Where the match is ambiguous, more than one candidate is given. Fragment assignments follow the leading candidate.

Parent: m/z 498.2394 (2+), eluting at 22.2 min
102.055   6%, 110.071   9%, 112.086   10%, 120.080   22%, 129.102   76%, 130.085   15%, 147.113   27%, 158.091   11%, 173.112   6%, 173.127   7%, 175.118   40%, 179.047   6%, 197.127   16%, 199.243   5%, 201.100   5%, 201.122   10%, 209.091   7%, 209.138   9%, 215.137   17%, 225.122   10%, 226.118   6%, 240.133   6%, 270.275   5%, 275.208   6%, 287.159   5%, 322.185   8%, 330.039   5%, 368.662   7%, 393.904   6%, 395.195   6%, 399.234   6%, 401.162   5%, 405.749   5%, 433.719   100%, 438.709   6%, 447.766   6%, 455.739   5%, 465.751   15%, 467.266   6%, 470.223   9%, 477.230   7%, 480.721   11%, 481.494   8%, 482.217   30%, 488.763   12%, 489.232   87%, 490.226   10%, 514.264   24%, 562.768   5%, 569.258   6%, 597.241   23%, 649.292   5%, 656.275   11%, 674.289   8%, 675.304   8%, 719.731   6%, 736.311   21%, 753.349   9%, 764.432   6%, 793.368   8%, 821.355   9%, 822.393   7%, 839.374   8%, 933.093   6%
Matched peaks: a1 102.06 | immonium R-NH3 112.09 | immonium F 120.08 | y1-NH3 158.09 | y1 175.12 | a2 215.14 | b2-H2O 225.12 | y2 322.19 | y5-NH3 2+ 368.66 | b3 399.23 | y6 2+ 433.72 | y3 482.22 | precursor-H2O 2+ 489.23 | b4 514.26 | y4 597.24 | b5-H2O 656.28 | b5 674.29 | y5-NH3 736.31 | y5 753.35 | a6 793.37 | b6 821.36
Best hit: ELRDC[Carbamidomethyl]FR (firm, 99%)
Modifications: carbamidomethylation on C5
Monoisotopic mass: 994.4654 Da
Explained intensity: 54%
Bond coverage: 6 of 6
Precursor neutral mass: 994.464 Da
Stretches of unproven order: none

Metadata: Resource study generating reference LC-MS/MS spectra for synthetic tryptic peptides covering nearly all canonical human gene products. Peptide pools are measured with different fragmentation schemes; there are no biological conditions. Recorded for this sample: run type: standard. MS2 fragmentation method: HCD. These are synthetic peptides, not a digest.